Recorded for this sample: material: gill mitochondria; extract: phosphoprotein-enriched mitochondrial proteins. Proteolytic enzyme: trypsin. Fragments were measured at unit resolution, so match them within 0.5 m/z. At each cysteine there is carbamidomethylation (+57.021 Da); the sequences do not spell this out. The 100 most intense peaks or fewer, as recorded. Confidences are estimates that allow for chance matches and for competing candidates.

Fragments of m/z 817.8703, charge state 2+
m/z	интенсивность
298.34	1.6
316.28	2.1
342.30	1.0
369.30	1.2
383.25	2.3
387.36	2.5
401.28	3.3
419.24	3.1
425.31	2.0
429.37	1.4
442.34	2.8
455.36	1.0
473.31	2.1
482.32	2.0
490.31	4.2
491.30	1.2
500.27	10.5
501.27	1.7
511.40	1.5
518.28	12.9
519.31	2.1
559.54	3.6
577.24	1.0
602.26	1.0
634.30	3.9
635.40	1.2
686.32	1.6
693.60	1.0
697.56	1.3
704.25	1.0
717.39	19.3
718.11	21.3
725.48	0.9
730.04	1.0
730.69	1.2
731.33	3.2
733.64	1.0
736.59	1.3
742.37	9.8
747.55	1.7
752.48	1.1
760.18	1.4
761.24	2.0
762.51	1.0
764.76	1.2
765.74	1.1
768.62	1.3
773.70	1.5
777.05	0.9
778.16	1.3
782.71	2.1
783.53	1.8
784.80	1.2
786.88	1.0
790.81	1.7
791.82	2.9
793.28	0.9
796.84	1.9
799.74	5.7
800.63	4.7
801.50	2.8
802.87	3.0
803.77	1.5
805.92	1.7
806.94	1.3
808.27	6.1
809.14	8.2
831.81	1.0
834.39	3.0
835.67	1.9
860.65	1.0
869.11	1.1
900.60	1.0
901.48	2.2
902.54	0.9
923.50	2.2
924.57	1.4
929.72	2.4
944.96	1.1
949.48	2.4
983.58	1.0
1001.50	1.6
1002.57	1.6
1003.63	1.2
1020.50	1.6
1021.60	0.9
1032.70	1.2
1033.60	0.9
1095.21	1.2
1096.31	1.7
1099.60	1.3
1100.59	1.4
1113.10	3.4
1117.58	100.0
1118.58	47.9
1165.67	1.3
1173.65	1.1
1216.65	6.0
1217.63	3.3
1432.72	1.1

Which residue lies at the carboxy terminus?
Lysine [K].

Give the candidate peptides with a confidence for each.
MASEVPADSLGDEWK
Match probability: 99%

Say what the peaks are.
y10+ (1117.58) | y10+ M+1 (1118.58) | b5+ (518.28) | b5-H2O+ (500.27) | precursor-H2O++ (809.14) | y11+ (1216.65) | a5+ (490.31) | y5+ (634.30) | y10++ (559.54) | y11+ M+1 (1217.63) | b4-H2O+ (401.28) | b4+ (419.24) | y7+ (834.39) | y8+ (949.48) | b5+ M+1 (519.31) | y2-NH3+ (316.28) | b5-H2O+ M+1 (501.27) | y5+ M+1 (635.40)

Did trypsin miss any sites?
Missed cleavages: none.

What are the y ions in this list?
y5, y7, y8, y10 and y11.

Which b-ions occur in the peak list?
b4 and b5.

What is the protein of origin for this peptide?
40S ribosomal protein S6 (A0A8W8I4X4), residues 32 to 46 (other genes whose proteins hold it: 2).